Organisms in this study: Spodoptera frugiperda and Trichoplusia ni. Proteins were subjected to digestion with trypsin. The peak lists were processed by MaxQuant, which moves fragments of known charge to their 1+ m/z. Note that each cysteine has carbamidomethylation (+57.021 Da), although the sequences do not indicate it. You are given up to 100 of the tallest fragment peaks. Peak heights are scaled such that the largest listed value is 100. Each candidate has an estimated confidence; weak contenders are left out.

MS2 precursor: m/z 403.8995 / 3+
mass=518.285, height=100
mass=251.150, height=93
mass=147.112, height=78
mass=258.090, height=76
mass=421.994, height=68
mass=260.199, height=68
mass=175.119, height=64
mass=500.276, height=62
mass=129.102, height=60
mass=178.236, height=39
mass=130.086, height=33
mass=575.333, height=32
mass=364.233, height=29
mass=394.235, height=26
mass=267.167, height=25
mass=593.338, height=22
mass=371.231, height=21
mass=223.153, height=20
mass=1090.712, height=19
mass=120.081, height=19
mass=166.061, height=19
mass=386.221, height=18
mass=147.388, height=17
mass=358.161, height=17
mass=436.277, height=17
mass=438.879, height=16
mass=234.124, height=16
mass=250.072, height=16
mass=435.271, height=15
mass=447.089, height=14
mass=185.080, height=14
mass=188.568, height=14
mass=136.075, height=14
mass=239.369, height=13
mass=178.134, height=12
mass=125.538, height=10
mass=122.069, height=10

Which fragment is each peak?
y1 +K (147.112) | y2 +L (260.199) | y4 +EE (518.285) | b2 +IH (251.150) | b3 +L (364.233) | b4 +A (435.271) | b6 +GT (593.338) | y1-18 (129.102) | y1-17 (130.086) | y3-18 (371.231) | y4-18 (500.276) | b6-18 (575.333) | a2 (223.153) | internal-VEE (358.161)

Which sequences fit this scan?
1) IHLAGTVEELK [99%]